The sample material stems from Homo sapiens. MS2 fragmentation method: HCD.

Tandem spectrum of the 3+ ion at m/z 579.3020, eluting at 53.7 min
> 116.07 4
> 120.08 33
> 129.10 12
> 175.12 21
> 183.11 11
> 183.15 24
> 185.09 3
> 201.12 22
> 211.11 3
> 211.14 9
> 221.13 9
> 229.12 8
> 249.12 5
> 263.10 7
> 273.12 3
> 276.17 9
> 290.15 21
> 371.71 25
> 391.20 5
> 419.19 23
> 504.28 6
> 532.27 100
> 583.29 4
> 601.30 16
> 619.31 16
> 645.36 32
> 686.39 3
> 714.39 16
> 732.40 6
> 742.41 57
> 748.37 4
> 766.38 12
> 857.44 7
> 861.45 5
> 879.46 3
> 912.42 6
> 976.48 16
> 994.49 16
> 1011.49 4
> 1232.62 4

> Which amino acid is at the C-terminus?
R (arginine).

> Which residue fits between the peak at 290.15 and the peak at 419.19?
The difference is 129.04, which corresponds to glutamate (E), residue mass 129.04.

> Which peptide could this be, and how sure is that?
{"EVFKDLFDPIIEDR": "99%"}

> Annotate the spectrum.
532.27 y4; 742.41 y6; 120.08 Imm-F; 645.36 y5; 371.71 y6^2; 183.15 internal PI-CO; 419.19 y3; 201.12 a2; 290.15 y2; 175.12 y1; 601.30 b5-H2O; 994.49 b8; 714.39 b6-H2O; 976.48 b8-H2O; 619.31 b5; 211.14 internal PI; 276.17 internal FK; 229.12 b2; 263.10 internal FD; 857.44 y7; 504.28 b4; 732.40 b6; 391.20 internal FKD; 861.45 b7-H2O; 1232.62 y10; 273.12 y2-NH3; 211.11 b2-H2O; 879.46 b7

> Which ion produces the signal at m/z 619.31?
m/z 619.31 is labelled b5, which refers to the first 5 residues (EVFKD), charge 1+.

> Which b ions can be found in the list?
b2, b4, b5, b6, b7 and b8.

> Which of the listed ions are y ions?
y1, y2, y3, y4, y5, y6, y7 and y10.